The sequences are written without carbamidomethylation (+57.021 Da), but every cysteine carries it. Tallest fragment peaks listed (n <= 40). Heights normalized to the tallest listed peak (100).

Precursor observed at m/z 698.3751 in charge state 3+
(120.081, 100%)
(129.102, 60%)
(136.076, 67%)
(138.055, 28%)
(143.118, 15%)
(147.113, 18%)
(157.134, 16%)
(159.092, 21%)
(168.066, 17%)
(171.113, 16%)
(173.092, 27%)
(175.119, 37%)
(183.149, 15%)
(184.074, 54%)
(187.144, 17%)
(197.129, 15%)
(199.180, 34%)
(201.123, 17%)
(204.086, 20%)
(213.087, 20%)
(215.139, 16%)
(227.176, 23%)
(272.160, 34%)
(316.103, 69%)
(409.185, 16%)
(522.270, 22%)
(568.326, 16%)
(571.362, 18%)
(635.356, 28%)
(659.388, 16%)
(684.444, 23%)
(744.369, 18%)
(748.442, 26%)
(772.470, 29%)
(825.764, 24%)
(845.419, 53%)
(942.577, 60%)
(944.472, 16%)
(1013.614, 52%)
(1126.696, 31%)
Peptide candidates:
* VAGEYWLGLENILLLSM(+15.99)R [0.90]
Modifications: oxidation on M17; Precursor neutral mass: 2092.103 Da; Order not shown by the fragments: V1-A2, G3-I12, S16-M17
Peak identities:
mz,ion
175.12,y1
409.19,y3
522.27,y4
635.36,y5
748.44,y6
171.11,b2
684.44,y6-64
143.12,a2
136.08,imm(Y)
159.09,imm(W)

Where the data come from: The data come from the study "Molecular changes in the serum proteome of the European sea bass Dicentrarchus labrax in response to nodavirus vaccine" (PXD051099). The biological source of the sample is Dicentrarchus labrax. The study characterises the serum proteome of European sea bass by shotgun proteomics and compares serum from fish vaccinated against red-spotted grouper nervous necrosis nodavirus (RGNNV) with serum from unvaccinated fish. The sample: material: blood serum. The digesting enzyme was trypsin. Mass spectrometer: Orbitrap Exploris 480.